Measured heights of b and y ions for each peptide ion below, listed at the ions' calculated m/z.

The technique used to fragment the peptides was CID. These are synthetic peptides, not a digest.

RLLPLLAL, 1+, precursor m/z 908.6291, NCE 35
270.192 2 b2
383.277 8 b3
480.329 7 b4
526.360 23 y5
593.413 16 b5
639.444 6 y6
706.497 47 b6
752.528 3 y7
777.535 100 b7

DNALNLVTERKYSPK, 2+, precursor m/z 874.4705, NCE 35
301.114 8 b3
331.198 9 y3
414.198 5 b4
494.261 7 y4
528.241 5 b5
554.311 1 y9^2+
610.854 3 y10^2+
622.356 7 y5
627.844 2 b11^2+
641.325 10 b6
667.875 7 y11^2+
709.375 15 b12^2+
724.417 15 y12^2+
740.394 5 b7
752.891 26 b13^2+
759.936 14 y13^2+
778.457 28 y6
801.418 23 b14^2+
816.957 100 y14^2+
841.441 28 b8
907.500 8 y7
970.484 3 b9
1008.547 31 y8
1107.616 20 y9
1126.585 9 b10
1220.700 11 y10
1254.680 15 b11
1334.743 14 y11
1417.743 22 b12
1447.827 1 y12
1504.775 18 b13

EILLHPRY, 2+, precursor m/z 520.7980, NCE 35
182.081 20 y1
243.134 20 b2
286.651 20 y4^2+
338.182 22 y2
343.193 9 y5^2+
356.218 26 b3
399.735 38 y6^2+
430.261 39 b7^2+
435.235 100 y3
456.277 15 y7^2+
469.302 9 b4
572.294 99 y4
606.361 30 b5
685.378 37 y5
703.414 1 b6
798.462 26 y6
859.515 18 b7
911.546 12 y7